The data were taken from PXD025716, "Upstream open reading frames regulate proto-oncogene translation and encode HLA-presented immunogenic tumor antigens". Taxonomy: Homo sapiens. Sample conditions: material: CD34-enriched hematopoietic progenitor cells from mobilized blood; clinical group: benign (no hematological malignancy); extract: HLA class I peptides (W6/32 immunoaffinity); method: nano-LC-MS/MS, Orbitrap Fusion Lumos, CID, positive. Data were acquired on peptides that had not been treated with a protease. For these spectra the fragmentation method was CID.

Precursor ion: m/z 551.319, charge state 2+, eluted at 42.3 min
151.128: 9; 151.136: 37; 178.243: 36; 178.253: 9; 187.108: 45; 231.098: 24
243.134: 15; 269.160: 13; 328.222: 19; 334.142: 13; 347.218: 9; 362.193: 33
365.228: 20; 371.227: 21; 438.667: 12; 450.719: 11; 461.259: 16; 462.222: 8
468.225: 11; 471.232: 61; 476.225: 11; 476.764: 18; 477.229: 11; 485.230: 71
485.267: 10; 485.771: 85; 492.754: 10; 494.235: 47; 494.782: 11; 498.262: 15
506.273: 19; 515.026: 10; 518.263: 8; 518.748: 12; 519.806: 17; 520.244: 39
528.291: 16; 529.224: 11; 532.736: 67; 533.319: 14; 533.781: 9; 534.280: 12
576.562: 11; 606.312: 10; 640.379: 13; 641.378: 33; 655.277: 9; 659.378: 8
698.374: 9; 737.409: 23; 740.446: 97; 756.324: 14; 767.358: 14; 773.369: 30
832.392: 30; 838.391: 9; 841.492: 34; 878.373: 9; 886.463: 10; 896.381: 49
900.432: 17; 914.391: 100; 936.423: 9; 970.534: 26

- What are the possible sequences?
  KHVYLVTEL, high

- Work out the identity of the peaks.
  740.446 b6, 485.771 b8^2+, 841.492 b7, 641.378 b5, 362.193 y3, 970.534 b8, 737.409 y6, 365.228 b3, 476.764 b8-H2O^2+, 528.291 b4, 461.259 y4, 243.134 y2-H2O, 347.218 b3-H2O

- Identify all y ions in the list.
  y3, y4 and y6.

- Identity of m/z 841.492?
  The peak at m/z 841.492 is the ion b7, which here means the first 7 residues (KHVYLVT), charge 1+.